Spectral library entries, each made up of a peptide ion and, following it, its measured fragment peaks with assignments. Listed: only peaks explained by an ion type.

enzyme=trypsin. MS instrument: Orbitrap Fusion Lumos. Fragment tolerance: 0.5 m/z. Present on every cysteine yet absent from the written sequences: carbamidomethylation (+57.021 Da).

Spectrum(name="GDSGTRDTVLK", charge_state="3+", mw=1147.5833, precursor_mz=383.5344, mass=[129.13, 147.13, 173.08, 260.18, 278.22, 317.18, 336.27, 366.24, 416.81, 418.18, 436.28, 445.26], ab=[1.00, 0.80, 0.10, 0.24, 0.40, 0.19, 0.26, 0.69, 0.38, 0.45, 0.74, 0.37], ion=["y1-H2O", "y1", "b2", "y2 or b3", "y7+++", "b4", "b7-H2O++", "y6++", "y7++", "b5", "b9-H2O++ or y8-H2O++", "b9++ or y8++"])
Probability: 95%

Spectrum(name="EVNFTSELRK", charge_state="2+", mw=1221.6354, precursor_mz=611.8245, mass=[102.07, 120.09, 147.06, 201.10, 211.15, 229.13, 303.23, 325.19, 343.14, 416.36, 440.71, 528.26, 545.35, 573.28, 602.74, 632.34, 715.33, 733.41, 734.22, 862.44, 880.44, 994.45], ab=[0.04, 0.16, 0.04, 0.80, 0.21, 0.18, 0.08, 0.34, 0.17, 0.23, 0.11, 0.03, 0.09, 0.03, 0.09, 0.56, 0.06, 1.00, 0.06, 0.04, 0.43, 0.12], ion=["a1", "immonium F", "y1", "a2", "b2-H2O", "b2", "y2", "b3-H2O", "b3", "y3", "y7++", "y4-NH3", "y4", "b5-H2O", "parent-H2O++", "y5", "y6-H2O", "y6", "y6 13C", "y7-H2O", "y7", "y8"])
Probability: 99%

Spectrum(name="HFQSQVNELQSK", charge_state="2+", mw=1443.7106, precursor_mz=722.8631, mass=[120.04, 147.11, 216.15, 234.18, 257.17, 285.12, 362.20, 395.15, 413.10, 475.23, 628.29, 701.29, 709.26, 713.98, 727.38, 841.24, 928.44, 942.47, 970.32, 1032.58], ab=[0.18, 0.13, 0.27, 0.39, 1.00, 0.95, 0.26, 0.32, 0.18, 0.15, 0.25, 0.08, 0.11, 0.17, 0.20, 0.20, 0.08, 0.09, 0.14, 0.08], ion=["immonium F", "y1", "y2-H2O", "y2", "a2", "b2", "y3", "b3-H2O", "b3", "y4", "b5", "y6-NH3", "b6-H2O", "parent-H2O++", "b6", "b7", "y8-NH3", "a8", "b8", "y9"])
Probability: 99%

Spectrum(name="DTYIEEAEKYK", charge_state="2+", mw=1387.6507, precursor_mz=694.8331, mass=[129.10, 136.07, 147.10, 189.13, 199.14, 217.16, 310.18, 352.10, 362.12, 380.14, 420.31, 438.27, 465.19, 493.23, 505.31, 567.25, 586.79, 638.29, 685.79, 750.30, 767.37, 878.36, 896.41, 1009.47], ab=[0.22, 1.00, 0.04, 0.16, 0.09, 0.12, 0.16, 0.04, 0.49, 0.18, 0.03, 0.13, 0.03, 0.04, 0.05, 0.06, 0.14, 0.15, 0.04, 0.07, 0.20, 0.14, 0.62, 0.05], ion=["y1-H2O", "immonium Y", "y1", "a2", "b2-H2O", "b2", "y2", "a3", "b3-H2O", "b3", "y3-H2O", "y3", "a4", "b4", "y8++", "y4", "y9++", "y5", "parent-H2O++", "y6-NH3", "y6", "y7-H2O", "y7", "y8"])
Probability: 99%

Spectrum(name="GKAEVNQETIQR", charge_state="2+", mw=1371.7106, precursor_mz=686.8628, mass=[168.03, 169.08, 175.25, 186.11, 239.20, 257.21, 303.14, 368.19, 386.12, 416.16, 457.21, 485.23, 517.22, 646.35, 677.99, 727.20, 757.42, 774.36, 871.35, 888.42, 987.44, 1187.51], ab=[0.10, 0.17, 0.13, 0.30, 0.43, 0.21, 0.13, 0.09, 0.22, 0.08, 0.13, 0.09, 0.29, 0.30, 0.15, 0.04, 0.08, 0.25, 0.35, 1.00, 0.24, 0.05], ion=["b2-H2O", "b2-NH3", "y1", "b2", "b3-H2O", "b3", "y2", "b4-H2O", "b4", "y3", "a5", "b5", "y4", "y5", "parent-H2O++", "b7", "y6-NH3", "y6", "y7-NH3", "y7", "y8", "y10"])
Probability: 99%